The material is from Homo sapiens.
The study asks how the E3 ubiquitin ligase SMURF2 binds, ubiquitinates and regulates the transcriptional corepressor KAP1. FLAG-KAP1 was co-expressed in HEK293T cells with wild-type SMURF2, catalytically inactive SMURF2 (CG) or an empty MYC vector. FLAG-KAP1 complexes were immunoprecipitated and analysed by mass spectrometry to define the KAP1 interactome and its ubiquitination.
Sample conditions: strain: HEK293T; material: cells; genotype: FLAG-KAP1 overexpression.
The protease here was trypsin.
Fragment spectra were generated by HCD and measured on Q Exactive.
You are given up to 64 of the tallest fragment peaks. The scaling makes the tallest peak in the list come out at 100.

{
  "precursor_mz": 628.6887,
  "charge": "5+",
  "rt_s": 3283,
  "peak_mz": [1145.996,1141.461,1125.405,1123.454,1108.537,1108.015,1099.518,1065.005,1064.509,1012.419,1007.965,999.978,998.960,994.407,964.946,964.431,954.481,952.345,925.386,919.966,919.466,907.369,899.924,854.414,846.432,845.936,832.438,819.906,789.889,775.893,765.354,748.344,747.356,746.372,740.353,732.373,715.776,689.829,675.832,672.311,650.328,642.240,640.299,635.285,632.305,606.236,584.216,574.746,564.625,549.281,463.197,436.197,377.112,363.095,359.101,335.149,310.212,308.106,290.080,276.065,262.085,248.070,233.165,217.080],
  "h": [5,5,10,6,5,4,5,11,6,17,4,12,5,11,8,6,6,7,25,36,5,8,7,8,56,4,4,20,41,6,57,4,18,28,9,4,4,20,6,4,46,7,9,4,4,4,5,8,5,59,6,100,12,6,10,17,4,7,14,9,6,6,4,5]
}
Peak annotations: 217.080 = int ES | 248.070 = int SC[+57.0215] | 262.085 = int TC[+57.0215] | 276.065 = int C[+57.0215]N[+0.9840] | 290.080 = int C[+57.0215]E | 308.106 = int FC[+57.0215] | 310.212 = int PLV | 335.149 = y2 | 359.101 = int C[+57.0215]ES-H2O | 363.095 = int SC[+57.0215]D | 377.112 = int C[+57.0215]ES | 436.197 = y3 | 463.197 = y7++ | 549.281 = y4 | 564.625 = b14+++ | 635.285 = b10++ | 642.240 = y10-H2O++ | 650.328 = y5 | 715.776 = y11-H2O++ | 740.353 = b12++ | 765.354 = y6 | 789.889 = b13++ | 846.432 = b14++ | 907.369 = y7-H2O | 919.966 = b15++ | 925.386 = y7 | 994.407 = y8-H2O | 999.978 = b16++ | 1012.419 = y8 | 1064.509 = b17++ | 1065.005 = b17++ M+1 | 1108.015 = b18++ | 1123.454 = y9-H2O | 1141.461 = y9
Sequence: TVYC[+57.0215]N[+0.9840]VHKHEPLVLFC[+57.0215]ESC[+57.0215]DTLTC[+57.0215]R [fairly confident, 85%] / another sequence or form [doubtful, 15%]
Modifications: carbamidomethylation on C4, deamidation on N5, carbamidomethylation on C16, carbamidomethylation on C19 and carbamidomethylation on C24
Calculated mass: 3138.4031 Da
Error: +1.3 ppm
Share of listed intensity explained: 73%
Bond coverage: 13 of 24
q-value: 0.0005
Protein's organism: Homo sapiens